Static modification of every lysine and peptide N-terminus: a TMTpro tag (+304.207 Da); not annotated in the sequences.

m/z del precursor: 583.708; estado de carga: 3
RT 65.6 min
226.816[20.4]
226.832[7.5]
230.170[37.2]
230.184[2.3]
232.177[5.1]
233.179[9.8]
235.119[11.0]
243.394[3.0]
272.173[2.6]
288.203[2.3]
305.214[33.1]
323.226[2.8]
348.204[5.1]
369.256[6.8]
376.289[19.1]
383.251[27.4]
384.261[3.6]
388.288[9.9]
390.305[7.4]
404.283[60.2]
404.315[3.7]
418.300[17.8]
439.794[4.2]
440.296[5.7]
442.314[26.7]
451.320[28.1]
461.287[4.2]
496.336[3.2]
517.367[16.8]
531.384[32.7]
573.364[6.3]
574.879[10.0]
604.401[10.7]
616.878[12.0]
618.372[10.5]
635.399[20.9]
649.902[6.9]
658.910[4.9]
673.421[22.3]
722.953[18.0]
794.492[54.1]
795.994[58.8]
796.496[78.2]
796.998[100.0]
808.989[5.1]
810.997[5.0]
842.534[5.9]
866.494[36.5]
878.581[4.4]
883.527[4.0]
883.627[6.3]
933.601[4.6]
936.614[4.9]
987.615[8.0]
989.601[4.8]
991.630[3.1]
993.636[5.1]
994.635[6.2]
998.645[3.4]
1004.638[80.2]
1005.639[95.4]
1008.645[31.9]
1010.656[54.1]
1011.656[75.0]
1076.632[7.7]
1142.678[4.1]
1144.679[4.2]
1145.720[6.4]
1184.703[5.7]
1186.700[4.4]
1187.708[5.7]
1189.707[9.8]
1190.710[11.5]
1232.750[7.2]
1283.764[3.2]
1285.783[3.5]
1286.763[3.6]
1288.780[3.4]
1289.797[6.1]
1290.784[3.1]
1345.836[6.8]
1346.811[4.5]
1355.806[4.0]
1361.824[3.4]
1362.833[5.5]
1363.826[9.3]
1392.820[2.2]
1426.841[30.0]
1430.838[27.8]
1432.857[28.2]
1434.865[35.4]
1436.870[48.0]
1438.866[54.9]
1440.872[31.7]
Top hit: VLSFDKK, 0.99
Modifications: only the fixed ones; Intensity explained: 19%; Source protein: Uncharacterized protein (Bd3355, Q6MI24); Protein's organism: Bdellovibrio bacteriovorus; Order taken from the database: none
Annotated peaks: 404.283 b1; 866.494 b5; 305.214 whole tag; 451.320 y1; 442.314 y2^2; 673.421 y6^2; 376.289 a1; 517.367 b2; 616.878 y5^2; 604.401 b3; 1232.750 y5; 649.902 b6^2; 1345.836 y6; 1145.720 y4; 573.364 y4^2; 883.627 y2; 998.645 y3

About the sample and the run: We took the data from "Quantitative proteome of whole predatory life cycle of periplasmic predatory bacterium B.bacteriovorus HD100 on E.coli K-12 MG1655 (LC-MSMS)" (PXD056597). The sample analysed here came from Bdellovibrio bacteriovorus HD100. Conditions of this sample: strain: HD100 and K-12 MG1655; material: cell pellet; genotype: wild type; medium: Ca/HEPES buffer. Enzymatic digestion was performed using trypsin. The peptides were measured on Orbitrap Fusion Lumos.